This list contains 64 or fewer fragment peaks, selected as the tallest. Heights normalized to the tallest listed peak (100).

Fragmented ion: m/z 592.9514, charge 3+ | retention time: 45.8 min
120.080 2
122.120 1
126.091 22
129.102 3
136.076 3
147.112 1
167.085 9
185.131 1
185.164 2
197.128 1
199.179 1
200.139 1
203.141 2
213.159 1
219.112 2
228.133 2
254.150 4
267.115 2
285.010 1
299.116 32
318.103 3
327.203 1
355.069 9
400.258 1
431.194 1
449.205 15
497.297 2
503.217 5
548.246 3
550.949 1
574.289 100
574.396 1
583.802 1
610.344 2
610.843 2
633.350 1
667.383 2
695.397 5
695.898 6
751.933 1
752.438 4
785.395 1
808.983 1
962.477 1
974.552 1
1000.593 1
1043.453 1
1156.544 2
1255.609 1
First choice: YMNLVLDDAEEIHSK
Match probability: 0.65
Could also be: another sequence or form [0.35]
Labelled peaks:
136.08 imm(Y)
129.10 y1-H2O
1156.54 y10
267.12 a2
147.11 y1
1255.61 y11
1043.45 y9

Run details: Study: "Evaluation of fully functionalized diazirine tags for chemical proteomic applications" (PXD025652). Biological source: Homo sapiens. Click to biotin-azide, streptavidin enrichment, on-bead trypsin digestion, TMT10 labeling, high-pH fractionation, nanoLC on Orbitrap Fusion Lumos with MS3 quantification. Protease: trypsin. Recorded with HCD fragmentation (instrument: Orbitrap Fusion Lumos).